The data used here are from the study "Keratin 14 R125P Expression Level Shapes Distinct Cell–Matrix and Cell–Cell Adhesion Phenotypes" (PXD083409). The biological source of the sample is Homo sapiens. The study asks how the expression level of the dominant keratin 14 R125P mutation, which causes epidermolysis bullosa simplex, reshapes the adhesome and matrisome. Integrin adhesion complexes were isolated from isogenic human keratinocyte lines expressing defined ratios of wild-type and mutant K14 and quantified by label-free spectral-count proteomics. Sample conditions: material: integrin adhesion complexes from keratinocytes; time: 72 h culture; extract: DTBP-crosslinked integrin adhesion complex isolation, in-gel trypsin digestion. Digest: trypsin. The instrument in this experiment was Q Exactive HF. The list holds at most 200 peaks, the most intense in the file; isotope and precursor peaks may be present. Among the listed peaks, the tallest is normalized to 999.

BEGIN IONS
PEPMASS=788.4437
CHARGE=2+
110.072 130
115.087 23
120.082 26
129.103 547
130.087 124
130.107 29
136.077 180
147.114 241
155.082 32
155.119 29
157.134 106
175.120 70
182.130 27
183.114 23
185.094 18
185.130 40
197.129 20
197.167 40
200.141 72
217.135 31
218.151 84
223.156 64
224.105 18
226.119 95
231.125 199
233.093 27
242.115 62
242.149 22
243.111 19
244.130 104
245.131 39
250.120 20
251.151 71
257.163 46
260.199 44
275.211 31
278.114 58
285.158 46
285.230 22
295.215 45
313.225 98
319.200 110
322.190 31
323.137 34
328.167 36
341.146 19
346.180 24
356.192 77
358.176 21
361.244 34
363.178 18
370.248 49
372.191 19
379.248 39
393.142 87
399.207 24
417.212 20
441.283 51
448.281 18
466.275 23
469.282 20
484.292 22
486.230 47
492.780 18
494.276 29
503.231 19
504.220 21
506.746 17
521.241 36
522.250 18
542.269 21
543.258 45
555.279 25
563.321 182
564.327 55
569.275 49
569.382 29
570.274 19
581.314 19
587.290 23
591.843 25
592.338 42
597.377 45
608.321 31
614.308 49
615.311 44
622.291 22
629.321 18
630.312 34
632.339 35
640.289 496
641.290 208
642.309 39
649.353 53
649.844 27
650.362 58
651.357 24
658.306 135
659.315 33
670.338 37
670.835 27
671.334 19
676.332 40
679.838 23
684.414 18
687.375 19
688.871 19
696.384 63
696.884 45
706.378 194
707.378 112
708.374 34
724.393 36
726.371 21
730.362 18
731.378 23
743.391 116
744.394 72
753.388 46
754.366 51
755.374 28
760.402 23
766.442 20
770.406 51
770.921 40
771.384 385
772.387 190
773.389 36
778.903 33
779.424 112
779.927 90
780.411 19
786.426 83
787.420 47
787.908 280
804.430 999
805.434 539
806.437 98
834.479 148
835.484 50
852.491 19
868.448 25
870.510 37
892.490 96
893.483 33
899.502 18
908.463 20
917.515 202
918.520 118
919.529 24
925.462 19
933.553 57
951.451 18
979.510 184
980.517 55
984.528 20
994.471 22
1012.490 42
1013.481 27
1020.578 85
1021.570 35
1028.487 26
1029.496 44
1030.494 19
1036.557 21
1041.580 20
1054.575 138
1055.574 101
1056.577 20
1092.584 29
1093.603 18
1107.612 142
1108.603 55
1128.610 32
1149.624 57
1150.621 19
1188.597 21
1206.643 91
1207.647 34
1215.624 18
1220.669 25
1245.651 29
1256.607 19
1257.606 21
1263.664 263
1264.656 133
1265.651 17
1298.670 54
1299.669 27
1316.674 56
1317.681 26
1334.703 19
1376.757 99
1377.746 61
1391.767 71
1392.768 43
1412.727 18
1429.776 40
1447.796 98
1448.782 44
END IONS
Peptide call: KALAGGVTLGLAIEPK with a calcium ion in place of two protons (+37.947 Da) (unlocalised)
Chance of being right: 25%
Measured neutral mass: 1574.873 Da
Peaks accounted for:
- 129.103: y1-18
- 130.087: y1-17
- 130.107: y1-18 isotope
- 147.114: y1
- 182.130: b2-18
- 183.114: b2-17
- 200.141: b2
- 242.149: int(LAG)
- 285.158: int(AGGV)
- 285.230: a3
- 295.215: b3-18
- 313.225: b3
- 393.142: y3-18
- 441.283: b5
- 569.382: a7
- 597.377: b7
- 632.339: y13(2+)
- 688.871: y14(2+)
- 706.378: b15-18(2+)
- 724.393: y15(2+)
- 979.510: y9
- 980.517: y9 isotope
- 1245.651: y13-18
- 1263.664: y13
- 1264.656: y13 isotope
- 1265.651: y13 2nd isotope
- 1376.757: y14
- 1412.727: b15-17
- 1429.776: b15
- 1447.796: y15